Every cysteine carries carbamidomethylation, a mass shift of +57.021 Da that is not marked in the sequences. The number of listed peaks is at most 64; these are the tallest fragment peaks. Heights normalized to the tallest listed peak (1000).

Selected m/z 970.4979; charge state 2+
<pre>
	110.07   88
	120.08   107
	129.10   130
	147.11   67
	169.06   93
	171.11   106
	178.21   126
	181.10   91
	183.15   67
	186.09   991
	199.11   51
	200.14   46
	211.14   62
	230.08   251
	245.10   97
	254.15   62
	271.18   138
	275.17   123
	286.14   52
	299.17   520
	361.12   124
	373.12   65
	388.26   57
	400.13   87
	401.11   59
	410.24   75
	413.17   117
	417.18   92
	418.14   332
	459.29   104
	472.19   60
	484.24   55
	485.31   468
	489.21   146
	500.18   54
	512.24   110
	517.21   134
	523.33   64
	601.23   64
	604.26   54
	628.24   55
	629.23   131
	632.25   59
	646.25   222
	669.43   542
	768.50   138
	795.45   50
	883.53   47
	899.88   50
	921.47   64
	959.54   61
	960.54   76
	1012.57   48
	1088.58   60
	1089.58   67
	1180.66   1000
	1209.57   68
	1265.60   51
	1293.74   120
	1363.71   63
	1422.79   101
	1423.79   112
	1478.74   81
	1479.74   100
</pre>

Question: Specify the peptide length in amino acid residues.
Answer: 18 residues in total.

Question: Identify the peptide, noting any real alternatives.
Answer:
#1 [Acetyl]-GDM[Oxidation]GVEIPAEDVPIAQLK [fairly high, 90%]

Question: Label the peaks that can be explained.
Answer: y1 (147.11), y3 (388.26), y4 (459.29), y6 (669.43), y7 (768.50), y8 (883.53), y9 (1012.57), y11 (1180.66), y12 (1293.74), y13 (1422.79), y1-H2O (129.10), b4-H2O (401.11), b5-H2O (500.18), b6-H2O (629.23), internal GVE (286.14), internal PIAQ (410.24), internal PAED (413.17), internal PAEDV (512.24), internal PIAQL (523.33), y13 iso1 (1423.79)